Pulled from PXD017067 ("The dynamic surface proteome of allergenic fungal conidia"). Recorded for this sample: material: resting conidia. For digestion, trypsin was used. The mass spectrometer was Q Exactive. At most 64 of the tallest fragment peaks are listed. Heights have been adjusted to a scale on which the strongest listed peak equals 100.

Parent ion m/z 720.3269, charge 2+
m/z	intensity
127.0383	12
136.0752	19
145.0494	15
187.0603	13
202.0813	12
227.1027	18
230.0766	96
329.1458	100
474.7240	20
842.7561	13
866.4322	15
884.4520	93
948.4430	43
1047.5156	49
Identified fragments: y8 at 948.4430; y8(2+) at 474.7240; b2 +ND at 230.0766; b3 +V at 329.1458; y8-CH4SO at 884.4520; y9-CH4SO at 1047.5156; a2 at 202.0813; immonium Y at 136.0752
Hits:
- NDVYPSLEEM(ox)AR [likely]
Precursor neutral mass: 1438.639 Da